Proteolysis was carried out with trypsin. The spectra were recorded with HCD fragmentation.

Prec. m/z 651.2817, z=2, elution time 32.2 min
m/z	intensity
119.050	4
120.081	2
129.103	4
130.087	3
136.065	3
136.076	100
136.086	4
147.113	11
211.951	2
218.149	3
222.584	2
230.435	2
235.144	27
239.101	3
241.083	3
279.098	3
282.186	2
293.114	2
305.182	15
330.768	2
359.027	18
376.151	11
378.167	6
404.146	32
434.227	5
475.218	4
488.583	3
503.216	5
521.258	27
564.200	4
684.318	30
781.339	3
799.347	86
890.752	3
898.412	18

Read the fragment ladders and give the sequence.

The uncharged mass of the precursor at m/z 651.2817 (2+) is 1300.549 Da.

y series (read from the C-terminus; start 19.018, water plus a proton):
y1 147.113: +128.095 = K
y2 218.149: +71.036 = A
y3 305.182: +87.033 = S
y4 434.227: +129.045 = E
y5 521.258: +87.031 = S
y6 684.318: +163.060 = Y
y7 799.347: +115.029 = D
y8 898.412: +99.065 = V
Going from the last y ion to the whole peptide (MH+): 403.14 = a stretch that the mass alone does not identify

b ladder as read from the N-terminus, with a proton (1.007) as the base:
b(n) 241.083: +240.076 = a stretch that the mass alone does not identify
b(n) 404.146: +163.063 = Y
b(n) 503.216: +99.070 = V

The steps fix <240.076>YVDYSESAK, where a mass stands for residues that they leave open.

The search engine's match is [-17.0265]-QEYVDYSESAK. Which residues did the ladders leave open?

240.076 = [-17.0265]-QE (calculated 240.075)
Peptide mass: 1300.546 Da (calculated).

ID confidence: very high, 99%
Labelled peaks: 129.103 is y1-H2O | 130.087 is y1-NH3 | 136.076 is immonium Y | 147.113 is y1 | 218.149 is y2 | 241.083 is b2 | 279.098 is int DY | 293.114 is int EY | 305.182 is y3 | 376.151 is a3 | 378.167 is int YVD | 404.146 is b3 | 434.227 is y4 | 475.218 is a4 | 503.216 is b4 | 521.258 is y5 | 684.318 is y6 | 781.339 is y7-H2O | 799.347 is y7 | 898.412 is y8